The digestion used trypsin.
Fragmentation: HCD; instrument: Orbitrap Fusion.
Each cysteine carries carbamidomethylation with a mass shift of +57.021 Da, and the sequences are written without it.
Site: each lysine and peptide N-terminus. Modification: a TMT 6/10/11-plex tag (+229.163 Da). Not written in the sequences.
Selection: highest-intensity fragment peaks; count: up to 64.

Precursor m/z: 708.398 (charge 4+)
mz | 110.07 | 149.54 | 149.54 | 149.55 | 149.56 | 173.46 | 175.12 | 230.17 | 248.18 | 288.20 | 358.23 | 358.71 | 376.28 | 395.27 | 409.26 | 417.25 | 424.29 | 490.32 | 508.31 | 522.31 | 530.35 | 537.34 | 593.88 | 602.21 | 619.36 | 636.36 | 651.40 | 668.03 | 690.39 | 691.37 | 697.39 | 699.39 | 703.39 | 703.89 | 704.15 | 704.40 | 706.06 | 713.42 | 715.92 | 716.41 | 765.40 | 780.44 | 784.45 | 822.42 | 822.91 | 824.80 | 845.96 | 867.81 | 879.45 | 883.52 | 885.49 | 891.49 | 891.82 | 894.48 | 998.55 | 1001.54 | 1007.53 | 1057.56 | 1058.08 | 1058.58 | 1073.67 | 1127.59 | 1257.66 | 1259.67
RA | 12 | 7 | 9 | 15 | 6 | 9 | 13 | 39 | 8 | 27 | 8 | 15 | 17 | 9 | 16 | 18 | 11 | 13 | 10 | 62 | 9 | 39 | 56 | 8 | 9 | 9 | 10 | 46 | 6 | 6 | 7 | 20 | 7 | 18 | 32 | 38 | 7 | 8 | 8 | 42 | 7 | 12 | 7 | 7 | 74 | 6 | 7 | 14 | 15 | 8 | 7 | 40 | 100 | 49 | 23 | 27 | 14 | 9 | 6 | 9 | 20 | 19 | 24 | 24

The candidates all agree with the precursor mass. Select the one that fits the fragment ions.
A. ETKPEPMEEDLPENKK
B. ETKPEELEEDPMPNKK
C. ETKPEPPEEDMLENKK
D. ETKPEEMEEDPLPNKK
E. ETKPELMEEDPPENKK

A, i.e. ETKPEPMEEDLPENKK. Per candidate, the matched b and y ions number 18 for A, 7 for B, 9 for C, 7 for D and 10 for E.

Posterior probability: 98%
Assignments: whole tag at 230.17, y(1) at 376.28, b(3)^2 at 409.26, y(3)^2 at 424.29, b(5)^2 at 522.31, y(5)^2 at 537.34, y(6)^2 at 593.88, internal PMEED at 602.21, b(7)^2 at 636.36, y(7)^2 at 651.40, p-H2O^4 at 703.89, p-NH3^4 at 704.15, p-NH3^4 M+1 at 704.40, y(8)^2 at 715.92, b(9)^2 at 765.40, y(9)^2 at 780.44, b(10)^2 at 822.91, y(15)^3 at 824.80, y(10)^2 at 845.96, b(11)^2 at 879.45, y(11)-H2O^2 at 885.49, y(11)^2 at 894.48, y(13)^2 at 1007.53, y(5) at 1073.67